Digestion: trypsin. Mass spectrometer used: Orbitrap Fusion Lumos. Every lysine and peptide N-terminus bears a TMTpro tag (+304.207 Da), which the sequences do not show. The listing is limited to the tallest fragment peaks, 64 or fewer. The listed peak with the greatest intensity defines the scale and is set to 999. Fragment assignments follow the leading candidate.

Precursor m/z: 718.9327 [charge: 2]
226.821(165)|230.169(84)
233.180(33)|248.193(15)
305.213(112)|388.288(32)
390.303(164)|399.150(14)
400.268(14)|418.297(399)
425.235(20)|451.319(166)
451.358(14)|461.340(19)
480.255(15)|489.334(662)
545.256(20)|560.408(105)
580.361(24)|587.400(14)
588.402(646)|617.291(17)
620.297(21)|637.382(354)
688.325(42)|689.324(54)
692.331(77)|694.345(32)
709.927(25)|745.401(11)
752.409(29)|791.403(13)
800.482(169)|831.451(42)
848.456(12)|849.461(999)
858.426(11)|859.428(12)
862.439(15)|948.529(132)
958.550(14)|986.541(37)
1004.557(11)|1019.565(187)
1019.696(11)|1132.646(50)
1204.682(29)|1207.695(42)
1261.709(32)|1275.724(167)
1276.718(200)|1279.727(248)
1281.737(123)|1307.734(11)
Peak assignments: 451.319 (y1), 580.361 (y2), 637.382 (y3), 752.409 (y4), 849.461 (y5), 425.235 (y5 2+), 948.529 (y6), 1019.565 (y7), 418.297 (b1), 489.334 (b2), 588.402 (b3), 800.482 (b5), 986.541 (b7), 831.451 (y5-H2O), 390.303 (a1), 461.340 (a2), 560.408 (a3), 958.550 (a7), 709.927 (precursor-H2O 2+), 399.150 (int(PDGE)), 305.213 (tag ion)
Leading candidate: IAVPDGEK
Match probability: 99%
Modifications: only the fixed ones
Share of listed intensity explained: 72%
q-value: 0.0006
Residues whose order the peaks leave open: none